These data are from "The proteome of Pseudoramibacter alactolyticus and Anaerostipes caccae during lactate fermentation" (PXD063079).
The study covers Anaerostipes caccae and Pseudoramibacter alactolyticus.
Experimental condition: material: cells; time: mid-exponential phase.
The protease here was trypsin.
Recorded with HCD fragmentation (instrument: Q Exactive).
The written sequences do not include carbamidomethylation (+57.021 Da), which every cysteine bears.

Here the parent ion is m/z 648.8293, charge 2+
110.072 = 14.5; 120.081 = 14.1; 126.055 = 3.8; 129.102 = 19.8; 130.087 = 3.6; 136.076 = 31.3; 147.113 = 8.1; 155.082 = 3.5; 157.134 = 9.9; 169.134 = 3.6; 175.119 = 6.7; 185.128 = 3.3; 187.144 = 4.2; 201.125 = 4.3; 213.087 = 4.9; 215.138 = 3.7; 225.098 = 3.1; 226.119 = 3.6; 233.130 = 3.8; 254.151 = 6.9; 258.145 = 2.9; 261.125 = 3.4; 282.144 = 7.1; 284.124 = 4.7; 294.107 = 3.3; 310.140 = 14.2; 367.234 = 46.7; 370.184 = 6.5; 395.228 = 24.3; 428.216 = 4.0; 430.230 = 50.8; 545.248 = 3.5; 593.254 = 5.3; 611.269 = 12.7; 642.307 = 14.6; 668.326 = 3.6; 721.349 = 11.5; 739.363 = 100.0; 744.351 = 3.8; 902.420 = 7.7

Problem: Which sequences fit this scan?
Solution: [-17.0265]-QGLLYPPDPGEK (confident)

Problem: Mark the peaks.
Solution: y1 (147.113) | y4 (430.230) | y5 (545.248) | y6 (642.307) | y7 (739.363) | y7^2+ (370.184) | y8 (902.420) | b3 (282.144) | b4 (395.228) | y1-H2O (129.102) | y1-NH3 (130.087) | y2-H2O (258.145) | y7-H2O (721.349) | a3 (254.151) | a4 (367.234) | internal PG (155.082) | internal PD (213.087) | internal YP-CO (233.130) | internal YP (261.125) | internal PGE (284.124) | internal PPD (310.140) | internal PPDPGE (593.254) | imm Y (136.076)

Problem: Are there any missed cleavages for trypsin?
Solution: It has none.